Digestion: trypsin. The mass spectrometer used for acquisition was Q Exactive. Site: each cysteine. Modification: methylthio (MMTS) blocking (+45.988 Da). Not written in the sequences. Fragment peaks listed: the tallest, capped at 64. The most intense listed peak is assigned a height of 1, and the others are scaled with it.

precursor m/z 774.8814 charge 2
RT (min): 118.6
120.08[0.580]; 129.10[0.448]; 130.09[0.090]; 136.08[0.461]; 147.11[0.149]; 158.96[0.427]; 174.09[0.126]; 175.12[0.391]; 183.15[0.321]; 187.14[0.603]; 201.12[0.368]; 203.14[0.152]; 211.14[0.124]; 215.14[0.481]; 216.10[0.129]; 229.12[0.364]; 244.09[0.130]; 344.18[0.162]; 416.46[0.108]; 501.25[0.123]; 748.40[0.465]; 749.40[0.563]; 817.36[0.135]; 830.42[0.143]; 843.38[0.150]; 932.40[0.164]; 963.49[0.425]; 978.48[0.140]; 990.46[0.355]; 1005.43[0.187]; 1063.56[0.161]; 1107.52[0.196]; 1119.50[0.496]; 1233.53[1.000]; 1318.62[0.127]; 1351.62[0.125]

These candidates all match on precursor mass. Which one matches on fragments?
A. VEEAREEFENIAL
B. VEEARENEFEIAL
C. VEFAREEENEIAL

VEEAREEFENIAL, listed as A.

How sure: 99%
Ions assigned: 1233.53 -> b10 | 120.08 -> imm. F | 1119.50 -> b9 | 201.12 -> a2 | 229.12 -> b2 | 990.46 -> b8 | 203.14 -> y2 | 843.38 -> b7